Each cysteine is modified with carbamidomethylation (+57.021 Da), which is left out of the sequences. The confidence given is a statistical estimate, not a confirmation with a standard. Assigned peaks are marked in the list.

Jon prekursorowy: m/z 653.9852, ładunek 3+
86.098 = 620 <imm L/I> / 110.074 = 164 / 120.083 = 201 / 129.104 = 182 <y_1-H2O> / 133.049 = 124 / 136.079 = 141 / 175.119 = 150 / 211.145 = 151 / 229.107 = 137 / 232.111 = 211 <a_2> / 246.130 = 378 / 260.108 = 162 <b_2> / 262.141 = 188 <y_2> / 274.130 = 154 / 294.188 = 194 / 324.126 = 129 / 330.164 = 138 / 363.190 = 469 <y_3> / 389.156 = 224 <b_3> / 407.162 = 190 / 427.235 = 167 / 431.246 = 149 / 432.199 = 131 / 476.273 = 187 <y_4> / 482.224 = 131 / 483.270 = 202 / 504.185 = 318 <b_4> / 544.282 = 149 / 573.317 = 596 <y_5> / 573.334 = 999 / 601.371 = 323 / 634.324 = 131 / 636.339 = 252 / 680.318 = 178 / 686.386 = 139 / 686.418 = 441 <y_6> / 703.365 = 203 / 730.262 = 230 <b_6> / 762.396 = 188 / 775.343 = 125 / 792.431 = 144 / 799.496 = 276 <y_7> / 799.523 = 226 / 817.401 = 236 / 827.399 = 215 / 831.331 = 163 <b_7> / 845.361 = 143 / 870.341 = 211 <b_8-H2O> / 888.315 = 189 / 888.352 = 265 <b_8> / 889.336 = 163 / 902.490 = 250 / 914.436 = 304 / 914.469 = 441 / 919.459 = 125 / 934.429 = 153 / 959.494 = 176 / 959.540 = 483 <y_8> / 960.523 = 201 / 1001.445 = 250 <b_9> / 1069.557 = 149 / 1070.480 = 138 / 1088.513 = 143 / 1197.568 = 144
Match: CVEDPETGLCLLPLTDK - almost certain
Modified residues: only the fixed ones
Calculated monoisotopic mass: 1958.9329 Da
Matched intensity: 37%
Backbone bonds with an ion: 13 of 16
Protein match: Plectin (PLEC, Q15149)
Taxon: Homo sapiens
Precursor neutral mass: 1958.934 Da
Order not fixed by the main ion series: C1-V2, P5-E6, D16-K17

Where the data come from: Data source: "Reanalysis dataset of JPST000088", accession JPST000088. Biological source: Homo sapiens. Proteins were proteolysed with trypsin. Spectra from TripleTOF 5600.